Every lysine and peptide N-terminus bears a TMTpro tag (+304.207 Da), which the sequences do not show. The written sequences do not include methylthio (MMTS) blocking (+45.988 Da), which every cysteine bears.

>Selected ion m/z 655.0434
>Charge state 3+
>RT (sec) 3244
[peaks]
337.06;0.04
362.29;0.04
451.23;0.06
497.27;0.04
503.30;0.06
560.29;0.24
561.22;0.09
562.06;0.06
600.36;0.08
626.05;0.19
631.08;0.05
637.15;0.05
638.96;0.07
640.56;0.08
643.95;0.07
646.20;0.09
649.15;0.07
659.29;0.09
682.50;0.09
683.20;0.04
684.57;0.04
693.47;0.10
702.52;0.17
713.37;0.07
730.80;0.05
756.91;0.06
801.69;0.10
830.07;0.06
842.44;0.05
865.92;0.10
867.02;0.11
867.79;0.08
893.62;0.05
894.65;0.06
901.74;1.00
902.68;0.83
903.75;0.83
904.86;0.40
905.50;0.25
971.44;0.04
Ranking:
* GPTKEELCK - 99%
Molecular formula: C67[13C]21H150N14[15N]6O24S2
Calculated mass: 1962.1100 Da
Backbone bonds with an ion: 7 of 8
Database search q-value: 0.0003
From protein: Protein Niban 2 (NIBAN2, Q96TA1)
Position in protein: 459-467
Observed mass: 1962.108 Da
Stretches of unproven order: P2-T3
What each peak is: 362.29 b1, 451.23 y1, 560.29 b3, 600.36 y2, 626.05 b6++, 649.15 prec-H2O+++, 682.50 b7++, 693.47 y6-H2O++, 702.52 y6++, 713.37 y3, 756.91 b8++, 801.69 y8++, 842.44 y4, 971.44 y5

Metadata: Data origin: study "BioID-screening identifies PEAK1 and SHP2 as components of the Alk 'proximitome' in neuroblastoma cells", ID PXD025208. Species: Homo sapiens. Sample details: strain: neuroblastoma cell line expressing inducible ALK-BirA*; material: cells; extract: streptavidin pull-down of biotinylated proteins. Digestion enzyme: trypsin. Recorded with CID fragmentation (instrument: Orbitrap Fusion Lumos). Low-resolution MS/MS; allow 0.5 m/z on fragment masses.